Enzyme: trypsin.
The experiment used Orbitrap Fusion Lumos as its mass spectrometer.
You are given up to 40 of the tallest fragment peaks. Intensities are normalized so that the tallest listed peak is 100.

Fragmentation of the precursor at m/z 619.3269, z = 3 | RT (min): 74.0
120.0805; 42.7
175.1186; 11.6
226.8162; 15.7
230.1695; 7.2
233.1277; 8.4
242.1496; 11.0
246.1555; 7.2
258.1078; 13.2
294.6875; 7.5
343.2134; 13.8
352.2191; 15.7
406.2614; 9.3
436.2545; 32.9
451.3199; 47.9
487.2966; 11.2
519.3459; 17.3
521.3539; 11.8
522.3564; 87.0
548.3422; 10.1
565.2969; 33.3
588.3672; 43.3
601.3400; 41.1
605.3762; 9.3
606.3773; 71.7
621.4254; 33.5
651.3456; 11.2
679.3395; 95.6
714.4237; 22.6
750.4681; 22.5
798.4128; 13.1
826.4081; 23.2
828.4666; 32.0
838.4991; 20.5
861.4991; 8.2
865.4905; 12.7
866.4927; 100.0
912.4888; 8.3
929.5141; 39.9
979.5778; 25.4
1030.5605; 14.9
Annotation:
175.12	y1
246.16	y2
487.30	y4
601.34	y5
714.42	y6
828.47	y7
929.51	y8
1030.56	y9
436.25	b1
565.30	b2
679.34	b3
826.41	b4
912.49	y8-NH3
651.35	a3
798.41	a4
242.15	int. QL
120.08	immonium F
Candidates:
  [TMTpro]-MENFTTNLNQLAR, probability 99%
Modifications: a TMTpro tag on the N-terminus | Monoisotopic mass: 1854.9583 Da | Share of listed intensity explained: 42% | Cleavages seen: 11 of 12 | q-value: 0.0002
Probable second peptide in the scan: [TMTpro]-TLSPYLQEVAK[TMTpro], charge 3, m/z 619.70; its peaks: y1 451.32, b2 519.35, y2 522.36, b3 606.38, y3 621.43, y4 750.47, b5 866.49, b6 979.58